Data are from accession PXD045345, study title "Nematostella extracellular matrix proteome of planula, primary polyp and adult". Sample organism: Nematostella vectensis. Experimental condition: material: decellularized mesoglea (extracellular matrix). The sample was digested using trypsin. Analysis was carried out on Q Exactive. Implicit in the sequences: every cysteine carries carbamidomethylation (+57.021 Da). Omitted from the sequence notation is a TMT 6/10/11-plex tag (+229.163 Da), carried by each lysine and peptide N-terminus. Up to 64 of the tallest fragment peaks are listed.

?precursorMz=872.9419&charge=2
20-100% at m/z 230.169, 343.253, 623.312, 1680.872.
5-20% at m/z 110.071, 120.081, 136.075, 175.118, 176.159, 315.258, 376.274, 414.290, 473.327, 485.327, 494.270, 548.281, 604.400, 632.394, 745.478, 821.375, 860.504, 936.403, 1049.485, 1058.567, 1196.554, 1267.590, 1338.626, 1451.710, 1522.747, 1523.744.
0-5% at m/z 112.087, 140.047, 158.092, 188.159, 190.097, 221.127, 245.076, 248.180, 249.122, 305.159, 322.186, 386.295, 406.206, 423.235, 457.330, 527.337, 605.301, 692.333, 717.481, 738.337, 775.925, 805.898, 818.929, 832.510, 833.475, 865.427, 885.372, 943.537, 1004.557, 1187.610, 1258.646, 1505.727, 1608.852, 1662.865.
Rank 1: LAAFLDM(ox)DEATFR
Certainty: 0.99
Other candidates: none
Mods: oxidation on M7; Elemental formula: C75[13C]4H122N17[15N]O24S; Monoisotopic mass: 1743.8705 Da; Share of listed intensity explained: 62%; Bonds covered: 12 of 12; Protein match: Eukaryotic translation initiation factor 3 subunit L (v1g169424, A7SDW5); Observed mass: 1743.869 Da; Order not fixed by the main ion series: none
Identified fragments:
112.087	imm R-NH3
120.081	imm F
158.092	y1-NH3
175.118	y1
230.169	cleaved tag
305.159	y2-NH3
315.258	a1
322.186	y2
343.253	b1
386.295	a2
406.206	y3-NH3
414.290	b2
423.235	y3
457.330	a3
485.327	b3
494.270	y4
604.400	a4
605.301	y5-H2O
623.312	y5
632.394	b4
717.481	a5
738.337	y6
745.478	b5
821.375	y7-CH4SO
832.510	a6
860.504	b6
885.372	y7
936.403	y8-CH4SO
943.537	b7-CH4SO
1049.485	y9-CH4SO
1058.567	b8-CH4SO
1187.610	b9-CH4SO
1196.554	y10-CH4SO
1258.646	b10-CH4SO
1267.590	y11-CH4SO
1338.626	y12-CH4SO